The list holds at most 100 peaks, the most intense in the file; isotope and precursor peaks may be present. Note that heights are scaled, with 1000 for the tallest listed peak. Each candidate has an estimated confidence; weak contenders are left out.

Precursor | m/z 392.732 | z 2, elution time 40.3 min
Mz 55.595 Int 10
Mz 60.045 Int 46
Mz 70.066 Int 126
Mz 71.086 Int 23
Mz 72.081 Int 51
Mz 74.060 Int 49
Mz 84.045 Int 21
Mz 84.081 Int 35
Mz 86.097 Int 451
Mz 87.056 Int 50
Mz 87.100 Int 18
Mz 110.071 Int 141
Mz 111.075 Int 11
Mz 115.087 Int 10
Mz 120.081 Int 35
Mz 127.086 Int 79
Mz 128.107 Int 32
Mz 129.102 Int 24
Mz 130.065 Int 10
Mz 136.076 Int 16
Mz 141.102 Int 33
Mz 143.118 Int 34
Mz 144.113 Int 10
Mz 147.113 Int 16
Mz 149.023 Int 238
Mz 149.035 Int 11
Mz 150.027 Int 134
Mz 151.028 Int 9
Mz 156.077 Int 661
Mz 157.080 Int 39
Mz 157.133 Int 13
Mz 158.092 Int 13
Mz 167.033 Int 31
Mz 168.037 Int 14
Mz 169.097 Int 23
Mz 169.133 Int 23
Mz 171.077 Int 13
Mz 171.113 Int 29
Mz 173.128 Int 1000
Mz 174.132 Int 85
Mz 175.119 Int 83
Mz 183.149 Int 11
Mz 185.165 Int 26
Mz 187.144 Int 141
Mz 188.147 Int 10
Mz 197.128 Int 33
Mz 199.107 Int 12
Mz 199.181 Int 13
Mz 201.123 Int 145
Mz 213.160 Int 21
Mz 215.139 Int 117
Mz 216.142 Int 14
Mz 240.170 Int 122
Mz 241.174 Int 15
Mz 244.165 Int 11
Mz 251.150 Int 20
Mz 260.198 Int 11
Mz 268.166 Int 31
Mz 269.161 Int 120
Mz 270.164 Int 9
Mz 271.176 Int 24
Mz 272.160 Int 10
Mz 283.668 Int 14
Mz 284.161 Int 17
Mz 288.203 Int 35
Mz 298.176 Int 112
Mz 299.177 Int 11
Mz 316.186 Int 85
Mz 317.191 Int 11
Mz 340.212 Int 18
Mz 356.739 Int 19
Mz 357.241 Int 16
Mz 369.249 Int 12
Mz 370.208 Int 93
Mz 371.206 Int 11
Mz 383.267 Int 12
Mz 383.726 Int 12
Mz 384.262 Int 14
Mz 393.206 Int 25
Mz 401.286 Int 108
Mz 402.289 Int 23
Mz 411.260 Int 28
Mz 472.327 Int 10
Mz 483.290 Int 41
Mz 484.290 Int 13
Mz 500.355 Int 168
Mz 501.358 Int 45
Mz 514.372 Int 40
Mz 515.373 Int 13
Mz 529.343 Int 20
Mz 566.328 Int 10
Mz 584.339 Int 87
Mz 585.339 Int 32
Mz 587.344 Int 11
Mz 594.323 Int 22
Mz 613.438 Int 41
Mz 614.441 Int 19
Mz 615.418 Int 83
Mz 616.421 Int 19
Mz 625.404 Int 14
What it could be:
  SLTLTIH - very strong, 98%
Formula: C35H61N9O11
Intensity explained: 61%
Bonds covered: 5 of 6
Protein: Alpha-2-macroglobulin-like protein 1 (A2ML1, A8K2U0)
Position in protein: 1346-1352
Residues whose order the peaks leave open: S1-L2
Ion assignments: [(60.045, "a1"), (74.060, "immonium T"), (86.097, "immonium L/I"), (87.100, "immonium L/I 13C"), (110.071, "immonium H"), (111.075, "immonium H 13C"), (156.077, "y1"), (157.080, "y1 13C"), (173.128, "a2"), (174.132, "a2 13C"), (187.144, "int LT-CO"), (188.147, "int LT-CO 13C"), (197.128, "int LT-H2O"), (201.123, "b2"), (215.139, "int LT"), (216.142, "int LT 13C"), (251.150, "y2-H2O"), (269.161, "y2"), (270.164, "y2 13C"), (283.668, "y5-H2O²⁺"), (284.161, "b3-H2O"), (298.176, "int TLT-H2O"), (299.177, "int TLT-H2O 13C"), (316.186, "int TLT"), (317.191, "int TLT 13C"), (340.212, "y6-H2O²⁺"), (370.208, "y3"), (383.726, "parent-H2O²⁺"), (483.290, "y4"), (484.290, "y4 13C"), (566.328, "y5-H2O"), (584.339, "y5"), (585.339, "y5 13C")]

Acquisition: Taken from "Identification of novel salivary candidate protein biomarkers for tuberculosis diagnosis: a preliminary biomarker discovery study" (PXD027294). The sample is from Homo sapiens. Recorded for this sample: material: saliva. The protease here was trypsin. Instrument: Q Exactive (fragmentation by HCD).